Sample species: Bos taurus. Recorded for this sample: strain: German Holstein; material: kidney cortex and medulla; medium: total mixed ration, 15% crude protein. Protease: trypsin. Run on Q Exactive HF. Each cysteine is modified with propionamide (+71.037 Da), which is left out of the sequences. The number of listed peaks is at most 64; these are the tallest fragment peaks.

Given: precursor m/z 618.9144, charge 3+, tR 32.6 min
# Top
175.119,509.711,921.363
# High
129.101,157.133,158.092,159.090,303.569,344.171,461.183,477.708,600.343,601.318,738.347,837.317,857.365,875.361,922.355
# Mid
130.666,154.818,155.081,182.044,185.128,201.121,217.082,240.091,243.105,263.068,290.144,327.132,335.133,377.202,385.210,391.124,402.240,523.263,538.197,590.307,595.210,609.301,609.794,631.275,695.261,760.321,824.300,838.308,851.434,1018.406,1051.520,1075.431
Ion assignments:
| m/z | ion |
|---|---|
| 158.092 | y1-NH3 |
| 175.119 | y1 |
| 263.068 | b2 |
| 290.144 | y2 |
| 391.124 | b3 |
| 461.183 | y7 2+ |
| 477.708 | y8-CH4SO 2+ |
| 509.711 | y8 2+ |
| 538.197 | b4 |
| 595.210 | b5 |
| 695.261 | y5 |
| 824.300 | y6 |
| 837.317 | b8 |
| 857.365 | y7-CH4SO |
| 921.363 | y7 |
| 1018.406 | y8 |
| 1075.431 | y9 |
Hits:
  DM[Oxidation]QFGGQGPPEEM[Oxidation]EDR (very high)
PTMs: oxidation on M2 and oxidation on M13; Formula: C74H111N21O31S2; Precursor mass error: +0.9 ppm; Intensity explained: 46%; Bond coverage: 11 of 15; From protein: Podocalyxin (PODXL, F1MLI8); Position in protein: 390-405; Organism: Bos taurus; Neutral mass: 1853.721 Da